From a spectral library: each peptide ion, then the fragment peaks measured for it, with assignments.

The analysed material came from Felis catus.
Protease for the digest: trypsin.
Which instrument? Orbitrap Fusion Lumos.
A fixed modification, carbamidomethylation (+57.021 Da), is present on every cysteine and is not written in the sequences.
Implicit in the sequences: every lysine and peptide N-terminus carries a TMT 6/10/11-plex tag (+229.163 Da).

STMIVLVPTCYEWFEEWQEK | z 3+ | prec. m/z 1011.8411
100.180;36
100.739;35
103.611;37
107.668;36
116.001;34
120.081;85 <imm F>
135.195;45
144.817;44
151.926;54
156.489;65
157.133;44
159.091;152 <imm W>
161.293;45
169.303;51
176.387;45
178.237;303
228.305;54
230.170;217 <intact tag>
296.825;58
324.102;92 <int. CY>
341.127;76 <int. PTC-18>
359.138;115 <int. PTC>
376.275;279 <y1>
389.562;58
422.014;61
430.792;55
453.144;114 <int. CYE>
467.645;55
505.319;326 <y2>
533.532;54
549.291;280 <b3>
567.181;58
633.378;249 <y3>
651.242;153 <int. PTCYE>
662.374;580 <b4>
761.443;970 <b5>
819.456;270 <y4>
873.632;65
874.527;999 <b6>
945.597;84 <a7>
948.500;191 <y5>
973.594;681 <b7>
1039.551;68
1077.538;167 <y6>
1224.604;155 <y7>
1410.685;111 <y8>
1620.448;69
Match probability: 99%

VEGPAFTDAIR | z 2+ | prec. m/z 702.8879
100.889;71
100.947;76
102.215;79
102.598;83
108.284;84
110.056;75
110.071;241
115.087;102
120.171;86
122.579;84
136.076;462
173.974;137
175.119;514 <y1>
215.798;137
230.170;999 <intact tag>
238.793;141
248.181;431
266.737;132
288.203;209 <y2>
329.239;210 <b1>
338.345;129
343.255;169
359.241;609 <y3>
372.477;126
376.275;171
401.209;815
429.249;135
458.280;292 <b2>
472.294;178
492.262;216
515.303;193 <b3>
519.267;249
576.358;143
600.354;246
683.395;221 <b5>
684.420;170
685.408;293
686.401;185
731.364;313
731.864;374
802.448;395
830.463;167 <b6>
836.928;190
875.413;777
885.461;170
947.496;323 <y9>
1046.537;465 <b8>
1076.542;236 <y10>
1117.583;169 <b9>
1246.640;209
1247.646;483
Match probability: 99%